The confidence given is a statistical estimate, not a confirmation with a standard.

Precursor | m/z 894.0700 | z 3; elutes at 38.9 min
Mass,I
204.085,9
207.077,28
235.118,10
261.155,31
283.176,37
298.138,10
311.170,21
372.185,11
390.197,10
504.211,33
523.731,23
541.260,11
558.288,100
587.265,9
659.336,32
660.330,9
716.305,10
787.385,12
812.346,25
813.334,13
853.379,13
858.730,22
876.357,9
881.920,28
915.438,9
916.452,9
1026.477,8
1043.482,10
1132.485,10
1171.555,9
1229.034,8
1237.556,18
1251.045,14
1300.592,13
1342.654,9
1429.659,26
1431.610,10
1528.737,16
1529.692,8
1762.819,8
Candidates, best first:
  [+42.0106]-M[+15.9949]QVDQEEPHVEEQQQQTPAENK - high, 99%
Theoretical neutral mass: 2679.1719 Da
Precursor error: +6.1 ppm
Explained intensity: 53%
Protein: Heat shock 70 kDa protein 4 (HSPA4, P34932)
Protein positions: 522-543
Taxon: Homo sapiens
Precursor neutral mass: 2679.188 Da
Labelled peaks: 235.118 is PH internal; 261.155 is y2; 298.138 is PAE internal; 372.185 is y3-H2O; 390.197 is y3; 541.260 is y5-NH3; 558.288 is y5; 659.336 is y6; 787.385 is y7; 881.920 is y15 2+; 915.438 is y8; 1026.477 is y9-NH3; 1132.485 is y19 2+; 1171.555 is y10; 1237.556 is y21-NH3 2+; 1300.592 is y11; 1429.659 is y12; 1528.737 is y13; 1762.819 is y15

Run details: Organism(s): Homo sapiens. Sample conditions: strain: OVISE; material: cultured cells; genotype: ARID1A mutant with tet-inducible wild-type ARID1A; treatment: vehicle (DMSO); time: 96 h; medium: RPMI 1640 with 10% fetal calf serum. The protein sample was treated with trypsin for digestion. How were the ions fragmented? By HCD.